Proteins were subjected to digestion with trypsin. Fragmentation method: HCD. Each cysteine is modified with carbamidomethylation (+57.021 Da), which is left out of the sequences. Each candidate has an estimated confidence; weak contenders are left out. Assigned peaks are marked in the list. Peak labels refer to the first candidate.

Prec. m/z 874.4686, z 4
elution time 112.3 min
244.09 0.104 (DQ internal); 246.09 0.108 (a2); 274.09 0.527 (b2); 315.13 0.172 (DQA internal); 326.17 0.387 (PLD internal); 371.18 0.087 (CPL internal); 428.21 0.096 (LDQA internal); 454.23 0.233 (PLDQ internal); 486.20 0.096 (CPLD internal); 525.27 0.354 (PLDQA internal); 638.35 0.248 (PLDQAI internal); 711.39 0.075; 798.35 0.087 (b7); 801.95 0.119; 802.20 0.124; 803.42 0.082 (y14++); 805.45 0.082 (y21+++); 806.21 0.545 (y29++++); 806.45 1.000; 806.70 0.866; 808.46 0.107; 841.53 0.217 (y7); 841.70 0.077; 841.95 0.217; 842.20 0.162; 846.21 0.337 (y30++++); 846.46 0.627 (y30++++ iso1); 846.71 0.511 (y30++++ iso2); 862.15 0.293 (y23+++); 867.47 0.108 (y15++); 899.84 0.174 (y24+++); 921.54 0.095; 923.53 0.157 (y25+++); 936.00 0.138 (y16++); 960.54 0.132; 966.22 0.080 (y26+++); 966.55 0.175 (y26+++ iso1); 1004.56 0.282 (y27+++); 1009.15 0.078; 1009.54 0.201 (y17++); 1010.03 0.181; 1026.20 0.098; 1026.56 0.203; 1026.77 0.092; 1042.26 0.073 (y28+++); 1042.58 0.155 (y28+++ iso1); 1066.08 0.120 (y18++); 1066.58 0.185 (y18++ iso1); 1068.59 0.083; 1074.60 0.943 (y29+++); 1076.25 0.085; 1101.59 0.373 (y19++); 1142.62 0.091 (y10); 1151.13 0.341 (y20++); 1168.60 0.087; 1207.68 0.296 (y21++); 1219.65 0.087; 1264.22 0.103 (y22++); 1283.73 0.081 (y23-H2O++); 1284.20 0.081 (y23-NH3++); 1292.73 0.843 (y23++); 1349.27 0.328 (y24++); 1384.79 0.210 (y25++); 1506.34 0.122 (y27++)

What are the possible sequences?
(+42.01)-ACPLDQAIGLLVAIFHKYSGREGDKHTLSKK (confidence 0.99)